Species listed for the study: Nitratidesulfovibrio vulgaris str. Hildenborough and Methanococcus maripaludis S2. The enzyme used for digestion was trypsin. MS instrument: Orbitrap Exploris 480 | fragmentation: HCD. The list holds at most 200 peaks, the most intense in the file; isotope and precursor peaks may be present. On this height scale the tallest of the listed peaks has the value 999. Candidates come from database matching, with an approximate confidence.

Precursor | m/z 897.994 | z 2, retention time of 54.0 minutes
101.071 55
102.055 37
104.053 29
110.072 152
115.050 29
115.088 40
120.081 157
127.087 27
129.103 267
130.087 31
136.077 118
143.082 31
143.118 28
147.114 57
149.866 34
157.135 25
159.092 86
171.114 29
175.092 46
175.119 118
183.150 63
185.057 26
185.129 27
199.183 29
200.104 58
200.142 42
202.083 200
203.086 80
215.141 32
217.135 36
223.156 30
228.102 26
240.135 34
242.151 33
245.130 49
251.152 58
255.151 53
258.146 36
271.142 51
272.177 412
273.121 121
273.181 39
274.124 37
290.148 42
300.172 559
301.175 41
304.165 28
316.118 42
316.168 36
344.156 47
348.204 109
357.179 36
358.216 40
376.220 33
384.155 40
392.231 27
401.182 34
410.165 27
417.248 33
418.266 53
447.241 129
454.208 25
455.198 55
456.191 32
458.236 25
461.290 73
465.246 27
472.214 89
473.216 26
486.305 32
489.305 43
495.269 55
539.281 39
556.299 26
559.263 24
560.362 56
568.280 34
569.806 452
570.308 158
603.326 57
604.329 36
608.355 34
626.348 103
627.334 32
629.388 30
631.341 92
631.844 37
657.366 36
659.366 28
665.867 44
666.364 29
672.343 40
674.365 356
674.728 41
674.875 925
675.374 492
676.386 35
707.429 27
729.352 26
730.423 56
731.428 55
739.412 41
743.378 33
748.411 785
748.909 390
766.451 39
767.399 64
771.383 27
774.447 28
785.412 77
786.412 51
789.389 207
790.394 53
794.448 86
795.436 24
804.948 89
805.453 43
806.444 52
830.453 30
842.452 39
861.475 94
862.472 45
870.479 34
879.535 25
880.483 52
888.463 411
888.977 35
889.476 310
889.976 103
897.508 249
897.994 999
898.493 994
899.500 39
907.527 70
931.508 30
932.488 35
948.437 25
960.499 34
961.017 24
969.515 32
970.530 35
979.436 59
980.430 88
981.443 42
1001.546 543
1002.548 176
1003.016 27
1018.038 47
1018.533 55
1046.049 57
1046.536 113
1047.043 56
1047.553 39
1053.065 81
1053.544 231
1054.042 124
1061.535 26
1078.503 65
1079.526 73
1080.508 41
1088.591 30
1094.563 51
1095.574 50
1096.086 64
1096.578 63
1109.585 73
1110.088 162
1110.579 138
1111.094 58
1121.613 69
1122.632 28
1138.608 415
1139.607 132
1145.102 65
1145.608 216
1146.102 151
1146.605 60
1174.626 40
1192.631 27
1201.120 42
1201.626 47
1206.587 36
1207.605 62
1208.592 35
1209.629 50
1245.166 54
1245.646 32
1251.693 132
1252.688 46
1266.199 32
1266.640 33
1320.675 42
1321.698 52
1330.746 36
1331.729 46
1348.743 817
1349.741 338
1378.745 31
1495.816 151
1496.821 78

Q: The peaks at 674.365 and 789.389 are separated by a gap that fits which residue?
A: Subtraction gives 115.024, which matches the residue mass of aspartate (D) (115.027).

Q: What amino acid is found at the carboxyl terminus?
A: Arginine (R)

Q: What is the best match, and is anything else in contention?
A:
* WLFPLHLVDAWLER (99%)

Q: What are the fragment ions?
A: 102.055 [immonium E], 110.072 [immonium H], 120.081 [immonium F], 159.092 [immonium W], 175.119 [y1], 217.135 [internal FP-28], 223.156 [internal LH-28], 245.130 [internal FP], 251.152 [internal LH], 272.177 [a2], 273.181 [a2 13C], 300.172 [b2], 301.175 [b2 13C], 304.165 [y2], 348.204 [internal PLH], 358.216 [internal LFP], 417.248 [y3], 447.241 [b3], 461.290 [internal PLHL], 465.246 [internal HLVD], 560.362 [internal PLHLV], 569.806 [y9^2+], 570.308 [y9^2+ 13C], 603.326 [y4], 604.329 [y4 13C], 626.348 [y10^2+], 665.867 [y11-18^2+], 666.364 [y11-18^2+ 13C], 674.365 [y5], 674.875 [y11^2+], 675.374 [y11^2+ 13C], 739.412 [y12-18^2+], 748.411 [y12^2+], 748.909 [y12^2+ 13C], 771.383 [y6-18], 789.389 [y6], 790.394 [y6 13C], 794.448 [b6], 804.948 [y13^2+], 805.453 [y13^2+ 13C], 888.463 [y7], 888.977 [prec-18^2+], 897.994 [prec^2+], 898.493 [prec^2+ 13C], 907.527 [b7], 1001.546 [y8], 1002.548 [y8 13C], 1121.613 [b9], 1138.608 [y9], 1139.607 [y9 13C], 1251.693 [y10], 1252.688 [y10 13C], 1330.746 [y11-18], 1331.729 [y11-17], 1348.743 [y11], 1349.741 [y11 13C], 1378.745 [b11], 1495.816 [y12], 1496.821 [y12 13C]

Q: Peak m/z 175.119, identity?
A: m/z 175.119 is assigned as y1, that is, the last residue (R), charge 1+.

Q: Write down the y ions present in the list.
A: y1, y2, y3, y4, y5, y6, y7, y8, y9, y10, y11, y12 and y13.

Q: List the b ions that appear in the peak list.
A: b2, b3, b6, b7, b9 and b11.